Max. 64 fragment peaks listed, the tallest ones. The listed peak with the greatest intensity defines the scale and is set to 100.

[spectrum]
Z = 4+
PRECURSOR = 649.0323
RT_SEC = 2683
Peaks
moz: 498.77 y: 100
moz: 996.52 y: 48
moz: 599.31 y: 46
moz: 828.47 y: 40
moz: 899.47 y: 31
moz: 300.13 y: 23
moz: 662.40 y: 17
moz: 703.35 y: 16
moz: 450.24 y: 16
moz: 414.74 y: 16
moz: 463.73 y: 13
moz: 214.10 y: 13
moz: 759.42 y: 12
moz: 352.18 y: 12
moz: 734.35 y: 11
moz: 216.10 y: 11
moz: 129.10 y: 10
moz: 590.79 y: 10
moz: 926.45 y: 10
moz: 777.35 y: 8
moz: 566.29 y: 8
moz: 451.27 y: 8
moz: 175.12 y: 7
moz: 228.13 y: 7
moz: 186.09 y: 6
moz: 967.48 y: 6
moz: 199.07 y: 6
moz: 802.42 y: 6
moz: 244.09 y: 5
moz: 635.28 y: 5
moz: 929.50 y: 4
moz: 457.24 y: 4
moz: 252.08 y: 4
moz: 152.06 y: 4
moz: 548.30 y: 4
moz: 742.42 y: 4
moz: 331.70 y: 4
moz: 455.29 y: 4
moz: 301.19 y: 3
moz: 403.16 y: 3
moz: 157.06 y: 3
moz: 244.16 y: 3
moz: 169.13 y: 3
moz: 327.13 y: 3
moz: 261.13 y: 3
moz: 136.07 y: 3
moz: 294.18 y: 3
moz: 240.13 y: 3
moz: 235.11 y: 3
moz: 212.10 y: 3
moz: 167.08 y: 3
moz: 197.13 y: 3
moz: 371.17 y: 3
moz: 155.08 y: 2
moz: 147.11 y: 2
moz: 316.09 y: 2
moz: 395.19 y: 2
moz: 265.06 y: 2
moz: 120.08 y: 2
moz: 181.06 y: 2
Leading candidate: NEDS[Phospho]DEDEEKGAVVPPVHDIYR
P(correct): 90%
PTMs: phosphorylation on S4
Formula: C106H162N29O45P
Calculated mass: 2592.1017 Da
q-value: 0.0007
From protein: Cleavage stimulation factor subunit 3 (CSTF3, Q12996)
Protein's organism: Homo sapiens
Termini: one end was not made by the enzyme
Order not fixed by the main ion series: N1-E2, D3-V13, I20-Y21
Annotated peaks: 169.13 = int VP-CO, 175.12 = y1, 197.13 = int VP, 216.10 = a2, 228.13 = int GAV, 244.09 = b2, 294.18 = int VPP, 352.18 = y5(2+), 450.24 = y7(2+), 451.27 = y3, 498.77 = y8(2+), 548.30 = y9(2+), 566.29 = y4, 703.35 = y5, 802.42 = y6, 899.47 = y7, 996.52 = y8

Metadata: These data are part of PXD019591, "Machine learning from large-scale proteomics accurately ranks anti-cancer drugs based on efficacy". Material from Homo sapiens was analysed. Recorded for this sample: material: cancer cell line. Cleaved with trypsin. The peptides were measured on Q Exactive Plus.